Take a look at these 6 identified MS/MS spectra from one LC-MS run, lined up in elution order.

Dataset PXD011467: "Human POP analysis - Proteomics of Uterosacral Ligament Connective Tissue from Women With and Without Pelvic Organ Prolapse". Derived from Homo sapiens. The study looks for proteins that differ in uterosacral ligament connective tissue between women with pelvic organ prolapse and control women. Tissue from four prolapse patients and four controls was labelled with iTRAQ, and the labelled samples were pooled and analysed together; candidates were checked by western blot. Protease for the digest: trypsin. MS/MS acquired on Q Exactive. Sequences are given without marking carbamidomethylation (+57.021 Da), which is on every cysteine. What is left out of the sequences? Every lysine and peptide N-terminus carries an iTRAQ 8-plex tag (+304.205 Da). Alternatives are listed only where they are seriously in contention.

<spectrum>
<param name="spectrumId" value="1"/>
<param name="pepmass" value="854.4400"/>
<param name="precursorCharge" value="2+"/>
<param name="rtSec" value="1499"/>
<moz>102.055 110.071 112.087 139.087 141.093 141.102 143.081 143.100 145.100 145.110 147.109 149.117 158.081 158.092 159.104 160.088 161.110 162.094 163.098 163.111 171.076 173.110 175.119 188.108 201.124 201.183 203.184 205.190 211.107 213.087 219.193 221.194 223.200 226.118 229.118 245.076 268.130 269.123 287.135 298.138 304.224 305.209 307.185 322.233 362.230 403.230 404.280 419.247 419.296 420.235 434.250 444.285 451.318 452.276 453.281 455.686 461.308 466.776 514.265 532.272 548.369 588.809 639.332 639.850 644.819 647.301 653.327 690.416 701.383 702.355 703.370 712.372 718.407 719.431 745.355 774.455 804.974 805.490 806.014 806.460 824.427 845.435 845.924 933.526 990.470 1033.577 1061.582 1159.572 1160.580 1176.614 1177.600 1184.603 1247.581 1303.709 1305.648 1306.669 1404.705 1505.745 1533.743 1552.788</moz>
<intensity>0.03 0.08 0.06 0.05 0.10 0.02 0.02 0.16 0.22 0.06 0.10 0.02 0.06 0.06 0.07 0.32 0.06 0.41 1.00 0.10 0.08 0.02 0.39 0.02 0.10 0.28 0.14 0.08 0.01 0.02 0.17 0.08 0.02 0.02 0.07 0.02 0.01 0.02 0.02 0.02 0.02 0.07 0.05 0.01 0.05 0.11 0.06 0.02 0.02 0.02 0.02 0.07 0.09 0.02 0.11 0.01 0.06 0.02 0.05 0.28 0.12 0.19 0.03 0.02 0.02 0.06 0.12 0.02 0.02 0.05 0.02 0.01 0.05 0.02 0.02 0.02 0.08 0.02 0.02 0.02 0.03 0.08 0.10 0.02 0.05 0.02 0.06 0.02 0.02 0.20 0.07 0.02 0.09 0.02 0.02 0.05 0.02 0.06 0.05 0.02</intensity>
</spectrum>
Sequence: RAGELTEDEVER, 99%
Precursor mass error: -5.1 ppm | Bonds covered: 8 of 11 | Protein's organism: Homo sapiens | Order taken from the database: A2-E4, L5-T6
Ions assigned:
175.12: y1
403.23: y3
532.27: y4
647.30: y5
990.47: y8
1247.58: y11
461.31: b1
718.41: b4
466.78: b6(2+)
1061.58: b7
1176.61: b8
588.81: b8(2+)
1305.65: b9
653.33: b9(2+)
1404.71: b10
1533.74: b11
158.09: y1-NH3
287.14: y2-NH3
514.27: y4-H2O
701.38: b4-NH3
1159.57: b8-NH3
644.82: b9-NH3(2+)
690.42: a4
845.44: parent-H2O(2+)
845.92: parent-NH3(2+)
102.06: immonium E
112.09: immonium R-NH3
305.21: whole tag
1160.58: b8-NH3 isotope

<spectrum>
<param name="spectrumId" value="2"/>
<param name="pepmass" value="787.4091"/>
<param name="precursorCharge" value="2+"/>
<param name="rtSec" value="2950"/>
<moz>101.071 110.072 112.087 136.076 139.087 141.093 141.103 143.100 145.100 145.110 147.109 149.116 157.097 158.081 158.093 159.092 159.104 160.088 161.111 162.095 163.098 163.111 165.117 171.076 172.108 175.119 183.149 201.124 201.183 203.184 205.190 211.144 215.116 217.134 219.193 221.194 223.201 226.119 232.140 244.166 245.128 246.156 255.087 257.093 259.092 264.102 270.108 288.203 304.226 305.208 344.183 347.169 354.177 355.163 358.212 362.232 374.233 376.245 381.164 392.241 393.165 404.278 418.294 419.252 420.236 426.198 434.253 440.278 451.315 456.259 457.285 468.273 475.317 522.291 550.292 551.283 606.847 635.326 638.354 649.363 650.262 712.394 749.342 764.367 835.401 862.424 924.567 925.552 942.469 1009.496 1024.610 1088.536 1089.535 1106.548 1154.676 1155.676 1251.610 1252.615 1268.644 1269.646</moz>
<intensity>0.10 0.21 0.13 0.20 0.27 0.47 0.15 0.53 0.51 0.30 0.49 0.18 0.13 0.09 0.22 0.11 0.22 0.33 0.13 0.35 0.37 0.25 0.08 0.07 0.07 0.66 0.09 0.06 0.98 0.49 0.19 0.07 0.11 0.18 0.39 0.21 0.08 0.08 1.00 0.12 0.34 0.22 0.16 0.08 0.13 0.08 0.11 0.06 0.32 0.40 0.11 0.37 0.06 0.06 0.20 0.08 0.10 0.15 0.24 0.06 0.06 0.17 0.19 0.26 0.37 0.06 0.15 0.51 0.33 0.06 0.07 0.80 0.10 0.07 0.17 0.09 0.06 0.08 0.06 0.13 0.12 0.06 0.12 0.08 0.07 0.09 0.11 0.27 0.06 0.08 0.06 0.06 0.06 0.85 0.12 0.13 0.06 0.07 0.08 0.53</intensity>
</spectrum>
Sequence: YPFIVTSDDGR, 99%
Precursor mass error: -3.4 ppm | Bonds covered: 8 of 10 | Protein's organism: Homo sapiens | Order taken from the database: T6-D8
Ions assigned:
175.12: y1
232.14: y2
347.17: y3
650.26: y6
749.34: y7
862.42: y8
1009.50: y9
1106.55: y10
468.27: b1
712.39: b3
158.09: y1-NH3
215.12: y2-NH3
1088.54: y10-H2O
1089.54: y10-NH3
440.28: a1
358.21: internal PFI
112.09: immonium R-NH3
136.08: immonium Y

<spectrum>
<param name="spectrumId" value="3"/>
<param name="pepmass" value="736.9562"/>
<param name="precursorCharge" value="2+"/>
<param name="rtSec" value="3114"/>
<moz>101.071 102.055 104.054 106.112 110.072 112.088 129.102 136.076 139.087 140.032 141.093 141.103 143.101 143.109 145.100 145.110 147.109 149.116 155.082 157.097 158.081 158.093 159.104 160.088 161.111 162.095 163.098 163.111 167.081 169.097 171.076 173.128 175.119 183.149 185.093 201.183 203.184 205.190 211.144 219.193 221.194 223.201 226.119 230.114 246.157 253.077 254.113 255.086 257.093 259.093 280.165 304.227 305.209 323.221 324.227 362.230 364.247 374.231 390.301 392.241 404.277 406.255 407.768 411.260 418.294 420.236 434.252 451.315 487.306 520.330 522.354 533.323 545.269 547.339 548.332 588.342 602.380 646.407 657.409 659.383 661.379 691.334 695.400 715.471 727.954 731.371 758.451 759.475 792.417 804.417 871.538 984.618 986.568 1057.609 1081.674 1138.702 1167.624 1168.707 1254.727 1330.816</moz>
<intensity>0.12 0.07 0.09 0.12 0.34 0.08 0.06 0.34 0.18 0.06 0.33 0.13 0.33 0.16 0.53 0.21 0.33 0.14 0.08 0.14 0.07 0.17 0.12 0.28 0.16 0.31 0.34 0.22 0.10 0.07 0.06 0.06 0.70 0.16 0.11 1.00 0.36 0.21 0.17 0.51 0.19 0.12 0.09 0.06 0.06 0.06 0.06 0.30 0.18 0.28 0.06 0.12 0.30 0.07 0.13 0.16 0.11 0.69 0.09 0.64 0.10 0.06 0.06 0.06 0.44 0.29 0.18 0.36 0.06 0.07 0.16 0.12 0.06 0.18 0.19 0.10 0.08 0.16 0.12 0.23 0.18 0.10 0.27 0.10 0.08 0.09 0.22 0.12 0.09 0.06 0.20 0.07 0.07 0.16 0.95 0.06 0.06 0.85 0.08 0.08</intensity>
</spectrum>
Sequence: SPILVATAVAAR, 99%
Precursor mass error: -3.4 ppm | Bonds covered: 9 of 11 | Order taken from the database: A8-A10
Ions assigned:
175.12: y1
246.16: y2
487.31: y5
588.34: y6
659.38: y7
758.45: y8
871.54: y9
984.62: y10
1081.67: y11
392.24: b1
602.38: b3
715.47: b4
158.09: y1-NH3
1138.70: b9-H2O
364.25: a1
727.95: parent-H2O(2+)
112.09: immonium R-NH3

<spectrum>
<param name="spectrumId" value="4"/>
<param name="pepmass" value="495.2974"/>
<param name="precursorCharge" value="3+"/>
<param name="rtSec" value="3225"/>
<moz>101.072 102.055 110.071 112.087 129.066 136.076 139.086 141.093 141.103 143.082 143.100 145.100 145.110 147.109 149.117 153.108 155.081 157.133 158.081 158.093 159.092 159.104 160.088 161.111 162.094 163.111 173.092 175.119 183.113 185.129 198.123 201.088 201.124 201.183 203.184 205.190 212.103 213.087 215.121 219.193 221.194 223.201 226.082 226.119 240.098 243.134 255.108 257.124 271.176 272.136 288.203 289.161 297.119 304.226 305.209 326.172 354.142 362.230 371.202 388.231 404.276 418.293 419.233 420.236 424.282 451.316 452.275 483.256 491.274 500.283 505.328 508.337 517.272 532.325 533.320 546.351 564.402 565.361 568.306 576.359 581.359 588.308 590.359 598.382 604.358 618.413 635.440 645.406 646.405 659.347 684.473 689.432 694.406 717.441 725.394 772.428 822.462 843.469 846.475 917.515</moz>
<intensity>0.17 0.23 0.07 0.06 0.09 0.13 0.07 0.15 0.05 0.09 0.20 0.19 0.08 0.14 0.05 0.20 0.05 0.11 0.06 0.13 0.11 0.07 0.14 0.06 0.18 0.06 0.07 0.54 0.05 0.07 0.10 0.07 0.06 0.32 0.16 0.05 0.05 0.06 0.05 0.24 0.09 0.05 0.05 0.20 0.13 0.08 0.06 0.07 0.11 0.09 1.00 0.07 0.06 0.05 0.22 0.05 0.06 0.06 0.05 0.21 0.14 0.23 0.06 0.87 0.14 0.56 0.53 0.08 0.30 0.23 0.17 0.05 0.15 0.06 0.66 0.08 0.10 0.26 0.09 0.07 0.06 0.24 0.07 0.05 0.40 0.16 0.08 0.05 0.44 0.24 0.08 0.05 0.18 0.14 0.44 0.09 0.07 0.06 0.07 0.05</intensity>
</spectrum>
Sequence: DLLLPQPDLR, 99%
Precursor mass error: -0.6 ppm | Bonds covered: 7 of 9 | Protein's organism: Homo sapiens | Order taken from the database: P5-Q6, P7-D8
Ions assigned:
175.12: y1
288.20: y2
500.28: y4
725.39: y6
420.24: b1
533.32: b2
646.41: b3
158.09: y1-NH3
271.18: y2-NH3
483.26: y4-NH3
505.33: a2
618.41: a3
326.17: internal PDL
101.07: immonium Q
112.09: immonium R-NH3

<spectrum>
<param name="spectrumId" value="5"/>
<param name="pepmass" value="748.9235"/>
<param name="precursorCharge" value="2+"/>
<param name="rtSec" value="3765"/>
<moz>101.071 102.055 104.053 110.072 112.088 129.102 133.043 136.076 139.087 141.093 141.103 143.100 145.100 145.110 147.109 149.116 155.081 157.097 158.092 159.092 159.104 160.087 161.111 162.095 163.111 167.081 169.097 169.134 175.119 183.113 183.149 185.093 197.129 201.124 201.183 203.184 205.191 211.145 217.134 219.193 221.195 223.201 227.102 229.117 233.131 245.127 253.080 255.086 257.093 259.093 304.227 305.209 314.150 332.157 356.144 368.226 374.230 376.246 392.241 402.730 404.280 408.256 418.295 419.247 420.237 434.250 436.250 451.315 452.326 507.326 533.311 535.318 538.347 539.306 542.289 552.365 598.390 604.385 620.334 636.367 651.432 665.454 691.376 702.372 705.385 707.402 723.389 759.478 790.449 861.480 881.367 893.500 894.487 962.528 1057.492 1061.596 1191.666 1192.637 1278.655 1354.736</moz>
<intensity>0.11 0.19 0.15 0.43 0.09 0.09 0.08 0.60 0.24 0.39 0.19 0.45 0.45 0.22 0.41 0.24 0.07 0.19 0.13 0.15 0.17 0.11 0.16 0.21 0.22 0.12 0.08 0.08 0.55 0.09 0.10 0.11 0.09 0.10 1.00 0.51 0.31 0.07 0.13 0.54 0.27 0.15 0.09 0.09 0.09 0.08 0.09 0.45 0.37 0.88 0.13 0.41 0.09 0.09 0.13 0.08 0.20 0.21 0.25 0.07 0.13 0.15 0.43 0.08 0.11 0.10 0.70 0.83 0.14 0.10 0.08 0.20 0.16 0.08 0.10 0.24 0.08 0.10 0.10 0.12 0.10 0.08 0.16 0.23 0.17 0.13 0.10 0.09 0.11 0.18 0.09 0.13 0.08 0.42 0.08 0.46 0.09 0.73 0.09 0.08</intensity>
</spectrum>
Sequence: MVTAVASALSSR, 99%
Precursor mass error: -0.7 ppm | Bonds covered: 8 of 11 | Protein's organism: Homo sapiens | Order taken from the database: A8-S11
Ions assigned:
175.12: y1
533.31: y5
620.33: y6
691.38: y7
790.45: y8
861.48: y9
962.53: y10
1061.60: y11
436.25: b1
535.32: b2
636.37: b3
707.40: b4
158.09: y1-NH3
245.13: y2-NH3
332.16: y3-NH3
408.26: a1
507.33: a2
104.05: immonium M
112.09: immonium R-NH3

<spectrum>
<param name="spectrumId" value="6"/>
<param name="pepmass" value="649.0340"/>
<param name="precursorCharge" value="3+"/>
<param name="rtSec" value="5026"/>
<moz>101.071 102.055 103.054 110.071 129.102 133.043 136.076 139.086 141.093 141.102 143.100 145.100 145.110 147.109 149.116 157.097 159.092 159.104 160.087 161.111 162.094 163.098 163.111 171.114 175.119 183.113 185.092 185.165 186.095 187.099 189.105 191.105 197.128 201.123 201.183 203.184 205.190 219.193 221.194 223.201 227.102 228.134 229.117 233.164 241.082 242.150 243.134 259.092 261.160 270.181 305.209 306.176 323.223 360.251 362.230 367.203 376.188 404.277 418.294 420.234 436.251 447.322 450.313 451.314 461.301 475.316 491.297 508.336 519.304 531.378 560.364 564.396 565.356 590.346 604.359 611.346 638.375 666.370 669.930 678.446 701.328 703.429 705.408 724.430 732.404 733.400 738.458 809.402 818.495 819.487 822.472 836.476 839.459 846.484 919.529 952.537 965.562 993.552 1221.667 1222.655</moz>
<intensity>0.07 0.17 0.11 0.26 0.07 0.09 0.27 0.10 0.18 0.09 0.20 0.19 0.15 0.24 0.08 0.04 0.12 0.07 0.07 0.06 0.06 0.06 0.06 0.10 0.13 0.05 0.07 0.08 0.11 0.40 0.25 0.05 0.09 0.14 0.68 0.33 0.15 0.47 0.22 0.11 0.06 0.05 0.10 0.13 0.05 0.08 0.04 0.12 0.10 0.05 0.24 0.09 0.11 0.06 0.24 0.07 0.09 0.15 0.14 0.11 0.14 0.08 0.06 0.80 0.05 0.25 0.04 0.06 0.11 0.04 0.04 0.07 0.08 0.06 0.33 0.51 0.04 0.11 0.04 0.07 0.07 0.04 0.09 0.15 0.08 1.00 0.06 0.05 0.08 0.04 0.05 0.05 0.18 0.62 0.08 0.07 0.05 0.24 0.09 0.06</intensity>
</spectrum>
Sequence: GIEELFLDLCK, 99%
Precursor mass error: -2.6 ppm | Bonds covered: 10 of 10 | Protein's organism: Homo sapiens | Order taken from the database: none
Ions assigned:
451.31: y1
611.35: y2
306.18: y2(2+)
724.43: y3
839.46: y4
420.23: y4(2+)
952.54: y5
362.23: b1
475.32: b2
604.36: b3
733.40: b4
846.48: b5
993.55: b6
1221.67: b8
447.32: a2
705.41: a4
965.56: a6
376.19: internal FLD
102.06: immonium E
133.04: immonium C(cam)
305.21: whole tag